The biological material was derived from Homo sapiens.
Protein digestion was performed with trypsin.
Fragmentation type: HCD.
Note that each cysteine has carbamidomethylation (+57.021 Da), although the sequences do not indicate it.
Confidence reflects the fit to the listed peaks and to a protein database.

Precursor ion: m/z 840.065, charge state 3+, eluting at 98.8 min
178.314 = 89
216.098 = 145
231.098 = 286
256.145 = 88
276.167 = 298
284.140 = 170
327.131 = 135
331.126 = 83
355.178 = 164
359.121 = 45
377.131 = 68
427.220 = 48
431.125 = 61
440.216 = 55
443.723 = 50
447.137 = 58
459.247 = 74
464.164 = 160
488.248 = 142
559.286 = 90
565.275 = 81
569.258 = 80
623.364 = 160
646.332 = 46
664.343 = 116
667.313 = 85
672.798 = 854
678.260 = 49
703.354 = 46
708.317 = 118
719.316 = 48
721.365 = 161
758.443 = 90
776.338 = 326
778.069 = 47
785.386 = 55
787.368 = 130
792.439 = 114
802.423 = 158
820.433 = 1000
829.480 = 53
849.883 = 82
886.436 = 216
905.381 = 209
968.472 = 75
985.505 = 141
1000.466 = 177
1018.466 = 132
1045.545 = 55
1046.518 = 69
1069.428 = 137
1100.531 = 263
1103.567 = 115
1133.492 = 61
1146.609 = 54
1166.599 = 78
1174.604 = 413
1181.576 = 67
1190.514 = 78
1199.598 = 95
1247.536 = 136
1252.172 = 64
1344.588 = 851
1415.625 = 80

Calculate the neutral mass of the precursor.
2517.173 Da [(m/z − 1.00728) × 3].

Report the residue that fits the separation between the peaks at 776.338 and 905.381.
gap=129.043; residue=glutamate (E); residue mass=129.043

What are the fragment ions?
820.433 [b9] | 672.798 [y13(2+)] | 1344.588 [y13] | 1174.604 [b12] | 776.338 [y7] | 276.167 [y2] | 905.381 [y8] | 284.140 [int(PW)] | 355.178 [int(PWA)] | 721.365 [b8] | 802.423 [b9-18] | 488.248 [y4] | 1247.536 [y12] | 327.131 [int(PGGD)] | 1018.466 [y9] | 708.317 [y14(2+)] | 664.343 [b7] | 1103.567 [b11] | 792.439 [a9] | 559.286 [y5] | 256.145 [int(PW-28)] | 849.883 [y16(2+)] | 565.275 [b6] | 569.258 [int(PGGDLE)] | 1415.625 [y14] | 1190.514 [y11] | 459.247 [b10(2+)] | 1133.492 [y10] | 440.216 [int(PGGDL)] | 1146.609 [a12] | 719.316 [y6] | 646.332 [b7-18] | 703.354 [b8-18]

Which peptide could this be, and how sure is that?
  EGAHGLVGVPWAPGGDLEGCAPDTR, 0.99

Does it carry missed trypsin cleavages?
None.

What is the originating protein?
E3 ubiquitin-protein ligase RNF149 (RNF149, Q8NC42), residues 71 to 95.